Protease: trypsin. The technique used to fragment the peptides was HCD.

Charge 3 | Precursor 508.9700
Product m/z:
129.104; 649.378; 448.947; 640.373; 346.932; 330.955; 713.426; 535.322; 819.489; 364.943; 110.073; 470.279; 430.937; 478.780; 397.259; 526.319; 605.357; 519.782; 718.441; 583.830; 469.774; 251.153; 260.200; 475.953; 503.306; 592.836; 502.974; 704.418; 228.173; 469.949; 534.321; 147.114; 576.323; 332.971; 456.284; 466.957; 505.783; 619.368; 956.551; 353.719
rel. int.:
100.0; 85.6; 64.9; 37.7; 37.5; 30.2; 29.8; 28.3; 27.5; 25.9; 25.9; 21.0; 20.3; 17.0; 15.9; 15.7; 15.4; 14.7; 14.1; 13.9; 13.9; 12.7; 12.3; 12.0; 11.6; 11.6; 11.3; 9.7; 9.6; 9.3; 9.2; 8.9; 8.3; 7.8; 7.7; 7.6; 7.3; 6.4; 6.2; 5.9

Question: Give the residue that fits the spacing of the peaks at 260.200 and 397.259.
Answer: gap=137.059; residue=histidine (H); residue mass=137.059

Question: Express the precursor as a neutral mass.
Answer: Take the m/z, subtract 1.00728, multiply what remains by 3, and you get 1523.888 Da.

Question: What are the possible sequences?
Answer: VKLDIHTLAHHLK - highly likely

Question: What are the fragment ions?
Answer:
imm(H): 110.073
y1-H2O: 129.104
y1: 147.114
b2: 228.173
internal IH: 251.153
y2: 260.200
b6(2+): 353.719
y3: 397.259
b4: 456.284
y8-H2O(2+): 469.774
y12(3+): 475.953
y8(2+): 478.780
precursor-H2O(3+): 502.974
precursor-NH3(3+): 503.306
y9-H2O(2+): 526.319
y4: 534.321
y9(2+): 535.322
y10-H2O(2+): 583.830
y10(2+): 592.836
y5: 605.357
y11-H2O(2+): 640.373
y11(2+): 649.378
y12-H2O(2+): 704.418
y12(2+): 713.426
y6: 718.441
y7: 819.489
y8: 956.551